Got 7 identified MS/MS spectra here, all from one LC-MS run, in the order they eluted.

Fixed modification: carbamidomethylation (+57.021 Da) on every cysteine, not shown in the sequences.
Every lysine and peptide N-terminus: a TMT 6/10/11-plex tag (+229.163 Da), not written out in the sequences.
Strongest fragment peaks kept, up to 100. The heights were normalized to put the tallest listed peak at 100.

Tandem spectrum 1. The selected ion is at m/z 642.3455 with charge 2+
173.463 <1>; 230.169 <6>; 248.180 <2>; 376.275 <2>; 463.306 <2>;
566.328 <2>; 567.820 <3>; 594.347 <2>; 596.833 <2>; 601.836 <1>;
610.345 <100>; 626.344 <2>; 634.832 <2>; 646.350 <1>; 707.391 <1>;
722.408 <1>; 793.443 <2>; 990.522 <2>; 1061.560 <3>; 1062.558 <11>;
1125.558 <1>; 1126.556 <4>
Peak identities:
y1 +K 376.28
y2 +S 463.31
y3 +M 594.35
y4 +Q 722.41
y5 +A 793.44
b5-CH4SO 626.34
precursor-CH4SO++ 610.35
intact tag 230.17
Rank 1: GGM(ox)AQMSK [90%]
Chemical formula: C47[13C]8H96N12[15N]2O16S2 | Source protein: Glucanase (CTHT_0031000, G0S477)

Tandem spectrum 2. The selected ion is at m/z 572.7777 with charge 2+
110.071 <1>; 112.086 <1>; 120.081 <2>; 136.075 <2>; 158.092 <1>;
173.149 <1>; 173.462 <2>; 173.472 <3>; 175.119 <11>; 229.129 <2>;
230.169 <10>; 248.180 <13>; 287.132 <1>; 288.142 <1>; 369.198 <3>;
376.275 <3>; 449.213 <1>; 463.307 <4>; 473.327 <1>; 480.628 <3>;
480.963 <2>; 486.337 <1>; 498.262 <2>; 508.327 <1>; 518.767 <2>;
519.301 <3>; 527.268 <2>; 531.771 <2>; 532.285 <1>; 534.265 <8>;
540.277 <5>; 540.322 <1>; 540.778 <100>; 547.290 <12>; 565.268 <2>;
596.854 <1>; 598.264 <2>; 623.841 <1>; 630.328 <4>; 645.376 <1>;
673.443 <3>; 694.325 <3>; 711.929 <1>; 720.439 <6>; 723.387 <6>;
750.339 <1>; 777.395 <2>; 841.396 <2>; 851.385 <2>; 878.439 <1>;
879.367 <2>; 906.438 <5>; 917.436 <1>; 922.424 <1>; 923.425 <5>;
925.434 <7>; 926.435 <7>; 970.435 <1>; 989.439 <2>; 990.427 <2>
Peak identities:
y1 +R 175.12
y4 +M(ox)FE 598.26
b3 +TTD 547.29
b4 +M(ox) 694.33
b5 +F 841.40
b6 +E 970.44
y1-NH3 158.09
y2-NH3 287.13
y4-CH4SO 534.27
y6-CH4SO 750.34
b4-CH4SO 630.33
b5-CH4SO 777.40
b6-CH4SO 906.44
a3 519.30
precursor-CH4SO++ 540.78
Imm-R-NH3 112.09
Imm-F 120.08
intact tag 230.17
Rank 1: TTDM(ox)FER [90%]
Chemical formula: C45[13C]4H78N11[15N]O17S | Source protein: Coatomer subunit delta (CTHT_0026330, G0S6I4)

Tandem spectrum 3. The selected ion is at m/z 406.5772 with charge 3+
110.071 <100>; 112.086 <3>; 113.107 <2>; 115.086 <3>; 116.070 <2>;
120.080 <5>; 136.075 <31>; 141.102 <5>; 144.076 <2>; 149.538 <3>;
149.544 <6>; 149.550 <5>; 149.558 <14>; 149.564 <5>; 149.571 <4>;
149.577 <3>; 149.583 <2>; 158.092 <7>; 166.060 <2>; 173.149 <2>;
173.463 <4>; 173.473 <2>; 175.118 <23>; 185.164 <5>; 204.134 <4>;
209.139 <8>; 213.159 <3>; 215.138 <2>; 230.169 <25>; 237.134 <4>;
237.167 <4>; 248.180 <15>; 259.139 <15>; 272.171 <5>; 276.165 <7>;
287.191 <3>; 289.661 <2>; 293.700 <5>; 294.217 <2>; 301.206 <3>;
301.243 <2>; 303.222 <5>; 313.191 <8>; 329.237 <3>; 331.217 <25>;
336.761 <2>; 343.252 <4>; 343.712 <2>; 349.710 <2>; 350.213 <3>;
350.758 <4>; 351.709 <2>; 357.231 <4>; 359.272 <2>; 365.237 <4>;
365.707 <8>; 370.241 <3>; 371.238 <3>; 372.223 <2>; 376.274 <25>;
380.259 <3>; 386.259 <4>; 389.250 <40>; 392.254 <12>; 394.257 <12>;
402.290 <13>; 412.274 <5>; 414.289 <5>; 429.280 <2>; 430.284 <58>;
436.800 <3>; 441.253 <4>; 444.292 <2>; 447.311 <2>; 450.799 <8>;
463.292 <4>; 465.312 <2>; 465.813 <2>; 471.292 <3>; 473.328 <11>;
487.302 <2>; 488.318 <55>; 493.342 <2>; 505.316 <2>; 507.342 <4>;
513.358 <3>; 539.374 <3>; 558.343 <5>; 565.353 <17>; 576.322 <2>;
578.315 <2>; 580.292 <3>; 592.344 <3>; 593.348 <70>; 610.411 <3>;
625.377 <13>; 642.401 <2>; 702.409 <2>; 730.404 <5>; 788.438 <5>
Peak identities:
y1 +R 175.12
y2 +T 276.17
y3 +I 389.25
y4 +V 488.32
y5 +H 625.38
y5++ 313.19
y6 +Y 788.44
b1 +T 331.22
b2 +V 430.28
b3 +Y 593.35
b4 +H 730.40
b4++ 365.71
y1-NH3 158.09
y2-NH3 259.14
y3-H2O 371.24
y3-NH3 372.22
y4-NH3 471.29
b2-H2O 412.27
a1 303.22
a2 402.29
a3 565.35
a4 702.41
internal-VI-CO 185.16
internal-HV-CO 209.14
internal-VI 213.16
internal-IT 215.14
internal-HV 237.13
Imm-H 110.07
Imm-R-NH3 112.09
Imm-Y 136.08
intact tag 230.17
Rank 1: TVYHVITR [99%]
Chemical formula: C53[13C]4H93N14[15N]O14 | Source protein: Nucleoporin NUP159 (NUP159, G0SBS8)

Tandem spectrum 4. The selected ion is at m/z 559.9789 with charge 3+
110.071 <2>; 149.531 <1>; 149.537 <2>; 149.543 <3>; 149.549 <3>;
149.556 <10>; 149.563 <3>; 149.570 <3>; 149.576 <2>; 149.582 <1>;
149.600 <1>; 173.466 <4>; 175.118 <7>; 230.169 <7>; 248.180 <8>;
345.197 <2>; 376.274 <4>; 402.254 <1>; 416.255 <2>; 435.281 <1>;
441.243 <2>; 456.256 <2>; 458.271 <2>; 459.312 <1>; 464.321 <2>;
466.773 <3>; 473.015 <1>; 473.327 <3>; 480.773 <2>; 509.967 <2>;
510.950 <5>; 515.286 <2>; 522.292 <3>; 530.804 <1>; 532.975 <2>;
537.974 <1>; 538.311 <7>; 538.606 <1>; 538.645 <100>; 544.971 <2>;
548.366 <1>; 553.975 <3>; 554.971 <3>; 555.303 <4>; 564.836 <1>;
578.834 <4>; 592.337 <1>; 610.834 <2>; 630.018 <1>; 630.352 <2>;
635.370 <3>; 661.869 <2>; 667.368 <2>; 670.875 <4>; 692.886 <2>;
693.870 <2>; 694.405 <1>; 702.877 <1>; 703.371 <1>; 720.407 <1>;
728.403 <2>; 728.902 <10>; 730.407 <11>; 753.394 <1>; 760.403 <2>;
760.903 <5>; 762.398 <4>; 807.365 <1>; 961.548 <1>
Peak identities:
y1 +R 175.12
y4 +PSV 458.27
y9++ 667.37
b1 +D 345.20
b3++ +KE 416.26
b4++ +E 480.77
b6++ +M(ox)L 610.83
b8++ +PS 702.88
y4-NH3 441.24
y9-CH4SO++ 635.37
b8-H2O++ 693.87
precursor-CH4SO+++ 538.65
precursor-H2O+++ 553.98
intact tag 230.17
Rank 1: DKEEM(ox)LPSVR [90%]
Chemical formula: C66[13C]8H126N16[15N]2O23S | Source protein: Pyrimidine-specific carbamoyl phosphate synthase-aspartate carbamoyl transferase (CTHT_0032600, G0S583)

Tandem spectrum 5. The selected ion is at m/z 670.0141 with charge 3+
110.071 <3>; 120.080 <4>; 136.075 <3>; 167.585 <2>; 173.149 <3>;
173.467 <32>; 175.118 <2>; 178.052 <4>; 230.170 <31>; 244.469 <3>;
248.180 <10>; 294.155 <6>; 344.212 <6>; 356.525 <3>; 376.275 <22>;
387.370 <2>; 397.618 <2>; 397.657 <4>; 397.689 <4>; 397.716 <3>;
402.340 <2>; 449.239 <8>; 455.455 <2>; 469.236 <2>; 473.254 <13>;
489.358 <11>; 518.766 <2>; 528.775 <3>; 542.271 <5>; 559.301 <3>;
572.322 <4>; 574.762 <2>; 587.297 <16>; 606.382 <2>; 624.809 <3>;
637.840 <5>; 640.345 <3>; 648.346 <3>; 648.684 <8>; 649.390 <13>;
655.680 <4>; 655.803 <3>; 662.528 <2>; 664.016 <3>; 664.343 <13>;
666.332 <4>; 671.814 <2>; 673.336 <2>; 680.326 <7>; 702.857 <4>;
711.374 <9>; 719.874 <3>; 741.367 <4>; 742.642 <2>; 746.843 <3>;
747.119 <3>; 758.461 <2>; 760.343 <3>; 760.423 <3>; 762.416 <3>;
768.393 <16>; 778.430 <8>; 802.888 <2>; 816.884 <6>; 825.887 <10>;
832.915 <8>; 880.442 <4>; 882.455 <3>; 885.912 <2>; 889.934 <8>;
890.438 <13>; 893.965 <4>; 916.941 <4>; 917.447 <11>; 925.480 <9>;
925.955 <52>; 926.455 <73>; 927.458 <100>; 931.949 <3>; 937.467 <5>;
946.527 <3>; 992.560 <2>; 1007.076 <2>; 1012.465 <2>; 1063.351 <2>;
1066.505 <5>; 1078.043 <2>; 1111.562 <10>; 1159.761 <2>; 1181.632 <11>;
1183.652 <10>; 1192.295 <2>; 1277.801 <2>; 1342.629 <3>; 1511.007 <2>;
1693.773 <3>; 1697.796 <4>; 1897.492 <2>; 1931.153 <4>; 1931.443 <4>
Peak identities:
y1 +K 376.28
y2 +L 489.36
y3 +C 649.39
y4 +E 778.43
y7 +GEF 1111.56
y10++ +PGR 711.37
y11++ +N 768.39
y12++ +E 832.92
b1 +N 344.21
b2 +E 473.25
b3 +N 587.30
b5 +PG 741.37
b6++ +R 449.24
b8++ +GE 542.27
b10++ +FE 680.33
b11++ +C 760.34
b12++ +L 816.88
y4-H2O 760.42
y6-H2O++ 518.77
y10-NH3++ 702.86
b6-NH3 880.44
b7-NH3 937.47
b7-NH3++ 469.24
b8-NH3 1066.51
b10-NH3 1342.63
b10-NH3++ 671.81
a3 559.30
precursor-H2O+++ 664.02
precursor-NH3+++ 664.34
Imm-F 120.08
intact tag 230.17
Rank 1: NENPGRGEFECLK [99%]
Chemical formula: C80[13C]8H140N22[15N]2O27S | Source protein: NADH-ubiquinone oxidoreductase (CTHT_0010950, G0S0R3)

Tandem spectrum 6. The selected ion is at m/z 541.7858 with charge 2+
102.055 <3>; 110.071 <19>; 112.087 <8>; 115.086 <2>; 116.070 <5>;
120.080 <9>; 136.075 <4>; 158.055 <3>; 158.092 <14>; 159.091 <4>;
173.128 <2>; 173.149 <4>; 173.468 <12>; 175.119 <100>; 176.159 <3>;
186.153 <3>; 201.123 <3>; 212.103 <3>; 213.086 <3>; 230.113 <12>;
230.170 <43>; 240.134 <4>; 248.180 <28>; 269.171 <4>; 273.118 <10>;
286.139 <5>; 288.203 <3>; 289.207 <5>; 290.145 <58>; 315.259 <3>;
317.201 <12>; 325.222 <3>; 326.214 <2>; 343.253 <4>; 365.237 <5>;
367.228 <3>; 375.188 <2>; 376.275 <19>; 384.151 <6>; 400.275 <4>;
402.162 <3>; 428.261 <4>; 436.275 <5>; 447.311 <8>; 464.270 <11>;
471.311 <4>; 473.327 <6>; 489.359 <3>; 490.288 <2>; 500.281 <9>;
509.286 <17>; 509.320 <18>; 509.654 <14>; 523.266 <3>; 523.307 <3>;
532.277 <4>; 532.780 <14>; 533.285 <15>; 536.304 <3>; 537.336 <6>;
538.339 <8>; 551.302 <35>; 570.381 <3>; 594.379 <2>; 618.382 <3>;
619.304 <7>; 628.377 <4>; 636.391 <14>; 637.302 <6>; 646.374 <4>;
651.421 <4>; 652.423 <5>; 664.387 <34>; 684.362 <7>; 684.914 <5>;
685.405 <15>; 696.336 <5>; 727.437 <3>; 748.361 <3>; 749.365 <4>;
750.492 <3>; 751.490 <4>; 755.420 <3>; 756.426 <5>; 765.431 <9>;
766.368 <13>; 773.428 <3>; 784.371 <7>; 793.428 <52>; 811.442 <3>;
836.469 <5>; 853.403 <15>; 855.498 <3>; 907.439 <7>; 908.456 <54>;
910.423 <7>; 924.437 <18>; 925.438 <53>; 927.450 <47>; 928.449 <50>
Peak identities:
y1 +R 175.12
y2 +D 290.15
y4 +IE 532.28
y5 +S 619.30
y6 +F 766.37
b1 +S 317.20
b2 +F 464.27
b3 +S 551.30
b4 +I 664.39
b5 +E 793.43
b6 +D 908.46
y1-NH3 158.09
y2-NH3 273.12
y3-NH3 402.16
y6-H2O 748.36
b4-H2O 646.37
a1 289.21
a2 436.28
a3 523.31
a4 636.39
a5 765.43
precursor-H2O++ 532.78
internal-SI-CO 173.13
internal-SI 201.12
Imm-E 102.06
Imm-R-NH3 112.09
Imm-F 120.08
intact tag 230.17
precursor-H2O++ isotope 533.29
Rank 1: SFSIEDR [99%]
Chemical formula: C44[13C]4H76N11[15N]O16 | Source protein: Uncharacterized protein (CTHT_0027170, G0S6X1)

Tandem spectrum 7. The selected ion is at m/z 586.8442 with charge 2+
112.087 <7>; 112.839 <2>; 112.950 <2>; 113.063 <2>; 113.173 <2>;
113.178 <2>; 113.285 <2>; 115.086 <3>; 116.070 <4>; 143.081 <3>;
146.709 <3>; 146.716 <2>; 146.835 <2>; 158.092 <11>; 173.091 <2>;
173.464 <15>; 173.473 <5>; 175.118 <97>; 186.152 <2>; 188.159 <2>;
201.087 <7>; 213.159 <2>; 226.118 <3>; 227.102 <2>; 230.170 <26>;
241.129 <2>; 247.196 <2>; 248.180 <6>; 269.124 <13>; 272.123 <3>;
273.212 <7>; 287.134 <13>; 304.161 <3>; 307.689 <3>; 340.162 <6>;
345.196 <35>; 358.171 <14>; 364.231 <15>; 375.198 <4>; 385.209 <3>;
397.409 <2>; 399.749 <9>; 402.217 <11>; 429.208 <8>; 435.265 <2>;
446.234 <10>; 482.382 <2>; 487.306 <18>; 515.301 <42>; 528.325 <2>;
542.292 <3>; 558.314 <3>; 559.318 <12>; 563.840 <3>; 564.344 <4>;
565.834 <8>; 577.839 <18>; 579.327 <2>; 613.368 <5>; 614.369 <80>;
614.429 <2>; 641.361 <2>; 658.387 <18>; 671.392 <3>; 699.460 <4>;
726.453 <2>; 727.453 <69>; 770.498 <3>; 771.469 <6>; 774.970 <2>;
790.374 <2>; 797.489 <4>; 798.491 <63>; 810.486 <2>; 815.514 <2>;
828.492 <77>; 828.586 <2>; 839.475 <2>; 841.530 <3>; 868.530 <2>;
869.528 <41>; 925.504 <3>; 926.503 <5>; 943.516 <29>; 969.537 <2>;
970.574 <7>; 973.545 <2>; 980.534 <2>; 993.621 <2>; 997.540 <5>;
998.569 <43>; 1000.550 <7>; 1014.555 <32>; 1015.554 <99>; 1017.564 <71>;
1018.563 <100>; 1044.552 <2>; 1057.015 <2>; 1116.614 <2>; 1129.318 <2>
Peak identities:
y1 +R 175.12
y2 +E 304.16
y3 +A 375.20
y4 +A 446.23
y5 +L 559.32
y6 +V 658.39
y7 +I 771.47
y8 +G 828.49
b1 +D 345.20
b2 +G 402.22
b3 +I 515.30
b4 +V 614.37
b5 +L 727.45
b6 +A 798.49
b7 +A 869.53
b8 +E 998.57
y1-NH3 158.09
y2-NH3 287.13
y3-NH3 358.17
y4-NH3 429.21
y5-NH3 542.29
y6-NH3 641.36
y8-H2O 810.49
a3 487.31
a5 699.46
a6 770.50
a7 841.53
a8 970.57
precursor-H2O++ 577.84
internal-AA-CO 115.09
internal-AA 143.08
internal-AE-CO 173.09
internal-AE 201.09
internal-IV 213.16
internal-AAE 272.12
internal-LAAE 385.21
Imm-R-NH3 112.09
intact tag 230.17
Rank 1: DGIVLAAER [99%]
Chemical formula: C48[13C]4H90N13[15N]O16 | Source protein: Proteasome subunit alpha type (CTHT_0064110, G0SEK9)

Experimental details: Taxonomy: Thermochaetoides thermophila. Recorded for this sample: strain: CGMCC 3.17990; material: mycelium; medium: CCM medium; time: 3 days growth; temperature: 30, 50 and 55 °C mixed in one TMT set; fraction: 10. Proteins were digested with trypsin. Acquisition details: instrument Q Exactive Plus, fragmentation HCD.